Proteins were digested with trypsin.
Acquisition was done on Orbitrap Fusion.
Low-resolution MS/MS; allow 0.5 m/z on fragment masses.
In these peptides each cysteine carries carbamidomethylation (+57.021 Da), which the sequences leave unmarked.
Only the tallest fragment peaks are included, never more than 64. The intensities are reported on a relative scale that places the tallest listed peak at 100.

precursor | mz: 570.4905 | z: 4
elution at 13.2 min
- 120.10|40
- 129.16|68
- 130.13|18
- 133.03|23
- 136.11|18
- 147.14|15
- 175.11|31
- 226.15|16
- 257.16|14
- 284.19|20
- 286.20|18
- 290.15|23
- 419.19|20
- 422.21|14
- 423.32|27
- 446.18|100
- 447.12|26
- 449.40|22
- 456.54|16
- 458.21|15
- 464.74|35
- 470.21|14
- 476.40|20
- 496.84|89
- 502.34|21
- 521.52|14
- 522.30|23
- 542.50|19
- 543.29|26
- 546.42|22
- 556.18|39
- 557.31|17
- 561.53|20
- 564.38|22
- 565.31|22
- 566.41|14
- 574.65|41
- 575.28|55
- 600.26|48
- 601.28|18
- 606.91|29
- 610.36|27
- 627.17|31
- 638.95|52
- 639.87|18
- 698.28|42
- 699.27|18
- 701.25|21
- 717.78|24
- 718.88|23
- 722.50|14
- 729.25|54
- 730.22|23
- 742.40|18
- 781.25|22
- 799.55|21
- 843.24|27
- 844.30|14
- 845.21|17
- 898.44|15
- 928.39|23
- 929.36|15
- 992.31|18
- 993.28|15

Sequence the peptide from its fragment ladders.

The precursor at m/z 570.4905 with charge 4+ has a neutral mass of 2277.933 Da.

y series, read from the C-terminus, beginning at water plus a proton (19.018):
y1 175.11: +156.09 = R
y2 290.15: +115.04 = D
y3 419.19: +129.04 = E
y4 556.18: +136.99 = H
y5 627.17: +70.99 = A
y6 698.28: +71.11 = A
y7 845.21: +146.93 = tentatively F, or M(+15.99)
y8 992.31: +147.10 = F
Final y -> MH+: 1286.63 = a gap that this step does not resolve

b ladder from the N-terminus, baseline proton = 1.007:
b2 286.20: +285.19 = perhaps E + R, or V + W (order unknown)
b3 446.18: +159.98 = C(+57.02)
b4 543.29: +97.11 = P
b5 600.26: +56.97 = G
b6 729.25: +128.99 = E
b7 843.24: +113.99 = N

Joining the ladders at b 843.24 and y 992.31: 444.40 = a gap that this step does not resolve

Together the steps give <285.19>CPGEN<444.40>F<146.93>AAHEDR, with each open stretch written as its mass.

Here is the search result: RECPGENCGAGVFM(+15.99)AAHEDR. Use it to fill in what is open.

285.19: RE, 285.144 by calculation
444.40: C(+57.02)GAGV, 444.179 by calculation
146.93: M(+15.99), 147.035 by calculation
The peptide's calculated mass is 2277.931 Da.

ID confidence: 99%
Fragment annotation: y1 175.11, y2 290.15, y3 419.19, y4 556.18, y5 627.17, y6 698.28, y7 845.21, y7++ 423.32, y8 992.31, y8++ 496.84, y9++ 546.42, y10++ 574.65, y11++ 610.36, y12++ 638.95, b2 286.20, b3 446.18, b4 543.29, b5 600.26, b6 729.25, b7 843.24, b7++ 422.21, b8++ 502.34, b13++ 717.78, a1 129.16, a6 701.25, imm(F) 120.10, b3 13C 447.12, y4 13C 557.31, b5 13C 601.28, y6 13C 699.27, b6 13C 730.22, b7 13C 844.30